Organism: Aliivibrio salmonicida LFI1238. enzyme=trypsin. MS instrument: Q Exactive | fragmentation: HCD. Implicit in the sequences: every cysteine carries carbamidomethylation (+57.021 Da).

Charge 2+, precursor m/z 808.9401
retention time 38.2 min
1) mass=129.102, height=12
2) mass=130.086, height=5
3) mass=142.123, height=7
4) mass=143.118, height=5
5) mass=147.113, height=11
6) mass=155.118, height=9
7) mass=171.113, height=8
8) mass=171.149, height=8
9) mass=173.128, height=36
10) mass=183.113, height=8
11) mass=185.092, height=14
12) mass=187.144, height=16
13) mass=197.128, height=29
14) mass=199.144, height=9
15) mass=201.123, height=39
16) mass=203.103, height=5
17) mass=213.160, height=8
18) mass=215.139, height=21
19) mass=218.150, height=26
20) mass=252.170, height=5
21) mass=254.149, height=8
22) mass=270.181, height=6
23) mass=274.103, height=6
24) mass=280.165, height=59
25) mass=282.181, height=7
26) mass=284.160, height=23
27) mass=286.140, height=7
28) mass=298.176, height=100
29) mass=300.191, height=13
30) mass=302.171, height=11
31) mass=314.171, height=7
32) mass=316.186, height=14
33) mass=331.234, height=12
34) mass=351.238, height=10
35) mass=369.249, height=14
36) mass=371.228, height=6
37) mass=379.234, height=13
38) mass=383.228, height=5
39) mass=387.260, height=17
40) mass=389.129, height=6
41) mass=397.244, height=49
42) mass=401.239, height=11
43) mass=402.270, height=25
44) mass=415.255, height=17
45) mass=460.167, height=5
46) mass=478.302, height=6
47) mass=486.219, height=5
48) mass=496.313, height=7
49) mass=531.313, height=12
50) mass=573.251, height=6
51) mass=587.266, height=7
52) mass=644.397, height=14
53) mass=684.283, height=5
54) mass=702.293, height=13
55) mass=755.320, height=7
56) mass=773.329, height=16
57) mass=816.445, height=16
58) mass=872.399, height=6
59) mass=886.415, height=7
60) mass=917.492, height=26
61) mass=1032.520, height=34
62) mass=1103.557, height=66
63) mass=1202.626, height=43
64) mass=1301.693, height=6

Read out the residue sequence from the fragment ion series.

Neutral precursor mass: 1615.866 Da, from m/z 808.9401 at charge 2+.

Start at 19.018 (water plus a proton) and follow the y series from the C-terminus:
y1 147.113: +128.095 = K
y2 218.150: +71.037 = A
y3 331.234: +113.084 = L/I
y4 402.270: +71.036 = A
y5 531.313: +129.043 = E
y6 644.397: +113.084 = L/I
y8 816.445: +172.048 = a gap that could be D + G
y9 917.492: +101.047 = T
y10 1032.520: +115.028 = D
y11 1103.557: +71.037 = A
y12 1202.626: +99.069 = V
y13 1301.693: +99.067 = V
From the last y ion to the whole peptide (MH+): 315.18 = residues not identified by this step

The b series is read from the N-terminus and starts from a proton (1.007):
b2 215.139: +214.132 = a gap that could be L/I + T
b3 316.186: +101.047 = T
b4 415.255: +99.069 = V

So far the sequence reads {214.132}TVVADT{172.048}LEALAK, with masses in place of the unread parts. Each L may be isoleucine.

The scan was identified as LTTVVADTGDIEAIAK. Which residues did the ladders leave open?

The gap of 214.132 is LT, calculated 214.132.
The gap of 172.048 is GD, calculated 172.048.
Its calculated mass is 1615.867 Da, and the precursor gives 1615.866.

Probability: 99%
Fragment ions:
* 129.102 = y1-H2O
* 130.086 = y1-NH3
* 143.118 = int. VA-CO
* 147.113 = y1
* 171.113 = int. VA
* 171.149 = int. VV-CO
* 185.092 = int. TT-H2O
* 187.144 = a2
* 197.128 = b2-H2O
* 199.144 = int. VV
* 201.123 = y2-NH3
* 203.103 = int. TT
* 215.139 = b2
* 218.150 = y2
* 270.181 = int. VVA
* 274.103 = int. DTG
* 282.181 = int. TVV-H2O
* 284.160 = int. TTV-H2O
* 286.140 = int. VAD
* 298.176 = b3-H2O
* 300.191 = int. TVV
* 302.171 = int. TTV
* 314.171 = int. IEA
* 316.186 = b3
* 331.234 = y3
* 371.228 = int. TVVA
* 387.260 = a4
* 389.129 = int. DTGD
* 397.244 = b4-H2O
* 401.239 = int. TTVV
* 402.270 = y4
* 415.255 = b4
* 496.313 = b5-H2O
* 531.313 = y5
* 644.397 = y6
* 816.445 = y8
* 917.492 = y9
* 1032.520 = y10
* 1103.557 = y11
* 1202.626 = y12
* 1301.693 = y13